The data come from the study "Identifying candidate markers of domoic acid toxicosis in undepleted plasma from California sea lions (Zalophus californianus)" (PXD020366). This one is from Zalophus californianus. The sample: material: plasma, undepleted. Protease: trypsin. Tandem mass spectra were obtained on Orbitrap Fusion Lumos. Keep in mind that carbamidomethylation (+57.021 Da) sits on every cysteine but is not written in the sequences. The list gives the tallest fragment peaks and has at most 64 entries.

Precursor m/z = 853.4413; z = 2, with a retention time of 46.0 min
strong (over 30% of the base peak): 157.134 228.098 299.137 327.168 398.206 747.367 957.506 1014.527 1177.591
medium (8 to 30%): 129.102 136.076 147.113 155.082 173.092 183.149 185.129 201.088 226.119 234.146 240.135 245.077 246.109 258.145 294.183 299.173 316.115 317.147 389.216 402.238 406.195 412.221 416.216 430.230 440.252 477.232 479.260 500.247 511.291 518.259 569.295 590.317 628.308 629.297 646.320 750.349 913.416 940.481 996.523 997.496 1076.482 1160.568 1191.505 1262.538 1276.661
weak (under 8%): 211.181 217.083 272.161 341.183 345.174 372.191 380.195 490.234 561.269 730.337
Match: AISGTVYGPLTQENQK (secure, 99%)
PTMs: none | Formula: C74H120N20O26 | Explained intensity: 62% | Cleavages seen: 11 of 15 | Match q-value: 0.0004 | Source protein: CD5 antigen-like (CD5L, A0A6J2ER94) | Order not shown by the fragments: A1-I2, G4-T5, P9-L10, N14-Q15
Peak identities:
129.10	y1-H2O
136.08	immonium Y
147.11	y1
155.08	internal-GP
157.13	a2
185.13	b2
228.10	internal-SGT-H2O
246.11	internal-SGT
258.15	y2-NH3
272.16	b3
372.19	y3-NH3
389.22	y3
402.24	a5
412.22	b5-H2O
430.23	b5
440.25	internal-PLTQ
479.26	y8(2+)
500.25	y4-H2O
511.29	b6-H2O
518.26	y4
569.30	internal-PLTQE
628.31	y5-H2O
629.30	y5-NH3
646.32	y5
730.34	y6-NH3
747.37	y6
940.48	y8-NH3
957.51	y8
996.52	y9-H2O
997.50	y9-NH3
1014.53	y9
1160.57	y10-NH3
1177.59	y10
1276.66	y11